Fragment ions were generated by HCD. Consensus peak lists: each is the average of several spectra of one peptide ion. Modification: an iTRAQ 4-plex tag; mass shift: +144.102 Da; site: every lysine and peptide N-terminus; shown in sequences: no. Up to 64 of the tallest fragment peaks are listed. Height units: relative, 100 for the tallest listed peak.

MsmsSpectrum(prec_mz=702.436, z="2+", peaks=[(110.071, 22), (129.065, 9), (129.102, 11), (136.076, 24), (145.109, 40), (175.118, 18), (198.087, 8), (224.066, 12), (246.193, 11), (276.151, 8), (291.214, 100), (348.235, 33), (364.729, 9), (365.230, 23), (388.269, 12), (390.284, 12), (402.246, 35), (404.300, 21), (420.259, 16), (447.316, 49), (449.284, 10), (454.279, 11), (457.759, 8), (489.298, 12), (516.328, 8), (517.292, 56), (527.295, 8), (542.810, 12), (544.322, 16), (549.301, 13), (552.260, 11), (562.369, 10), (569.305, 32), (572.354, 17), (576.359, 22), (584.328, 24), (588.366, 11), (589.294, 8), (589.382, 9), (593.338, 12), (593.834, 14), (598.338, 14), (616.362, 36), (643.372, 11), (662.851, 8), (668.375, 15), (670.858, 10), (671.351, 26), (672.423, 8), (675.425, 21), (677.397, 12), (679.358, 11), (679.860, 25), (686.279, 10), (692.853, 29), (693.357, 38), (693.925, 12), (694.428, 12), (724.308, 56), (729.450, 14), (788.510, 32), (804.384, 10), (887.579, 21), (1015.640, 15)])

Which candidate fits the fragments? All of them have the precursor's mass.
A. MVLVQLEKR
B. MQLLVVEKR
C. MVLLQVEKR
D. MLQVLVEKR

D.

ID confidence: 0.99
Interpreted peaks: y1 175.12; y2 447.32; y3 576.36; y4 675.43; y5 788.51; y6 887.58; y7 1015.64; b1 276.15; b3 517.29; b4 616.36; b5 729.45; a3 489.30; a4 588.37; precursor-17(2+) 693.93; whole tag 145.11; precursor-17(2+)+i 694.43